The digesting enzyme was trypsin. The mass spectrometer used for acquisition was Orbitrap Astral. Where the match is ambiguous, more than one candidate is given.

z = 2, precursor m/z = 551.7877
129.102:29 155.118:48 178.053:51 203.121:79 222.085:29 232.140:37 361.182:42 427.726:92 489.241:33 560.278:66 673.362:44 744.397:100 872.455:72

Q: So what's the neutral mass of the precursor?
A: 1101.561 Da, obtained as 2 × (m/z − 1.00728).

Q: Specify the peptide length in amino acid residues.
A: Peptide length = 10 residues.

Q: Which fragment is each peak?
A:
  232.14 y_2
  361.18 y_3
  489.24 y_4
  560.28 y_5
  673.36 y_6
  744.40 y_7
  872.46 y_8
  427.73 y_8-H2O++
  203.12 a_2

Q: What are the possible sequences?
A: VMQALAQEGR
Probability: 99%
Other possibilities: none

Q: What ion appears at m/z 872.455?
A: What appears at m/z 872.455 is y_8, namely the last 8 residues (QALAQEGR), charge 1+.

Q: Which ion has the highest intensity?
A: m/z 744.397 is y_7: the last 7 residues (ALAQEGR), charge 1+.

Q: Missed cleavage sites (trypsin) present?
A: There are none.